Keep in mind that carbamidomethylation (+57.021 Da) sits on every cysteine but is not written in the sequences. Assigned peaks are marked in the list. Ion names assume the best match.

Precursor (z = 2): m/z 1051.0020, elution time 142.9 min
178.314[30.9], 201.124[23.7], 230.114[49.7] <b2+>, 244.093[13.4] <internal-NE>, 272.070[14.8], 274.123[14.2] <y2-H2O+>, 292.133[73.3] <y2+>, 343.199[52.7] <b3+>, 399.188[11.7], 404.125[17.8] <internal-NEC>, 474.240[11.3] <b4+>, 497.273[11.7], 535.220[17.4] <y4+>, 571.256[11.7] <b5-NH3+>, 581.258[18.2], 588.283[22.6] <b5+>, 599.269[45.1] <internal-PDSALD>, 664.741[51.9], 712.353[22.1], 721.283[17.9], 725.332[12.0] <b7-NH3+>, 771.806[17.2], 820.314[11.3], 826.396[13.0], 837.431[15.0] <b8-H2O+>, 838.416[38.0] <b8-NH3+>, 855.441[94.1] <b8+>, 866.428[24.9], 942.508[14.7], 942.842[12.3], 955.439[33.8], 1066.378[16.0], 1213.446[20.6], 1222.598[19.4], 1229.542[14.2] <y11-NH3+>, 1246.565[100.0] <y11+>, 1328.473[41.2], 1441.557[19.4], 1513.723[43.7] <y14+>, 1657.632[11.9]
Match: TQLMNPGLPDSALDINECL
Certainty: 90%
Mods: only the fixed ones
Precursor mass error: +1.3 ppm
Explained intensity: 58%
Bond coverage: 7 of 18
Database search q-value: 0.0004
Protein match: Glypican-3 (GPC3, P51654)
Taxon: Homo sapiens

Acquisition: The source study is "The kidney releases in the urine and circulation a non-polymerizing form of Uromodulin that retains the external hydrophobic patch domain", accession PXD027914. Sample from Homo sapiens. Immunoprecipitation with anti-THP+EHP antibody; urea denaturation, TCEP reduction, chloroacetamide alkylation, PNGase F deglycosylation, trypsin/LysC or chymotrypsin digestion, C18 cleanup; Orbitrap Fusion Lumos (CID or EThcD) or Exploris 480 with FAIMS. The sample: method: Orbitrap Fusion Lumos, chymotrypsin digest, EThcD. Digest: chymotrypsin. Tandem mass spectra were obtained by HCD.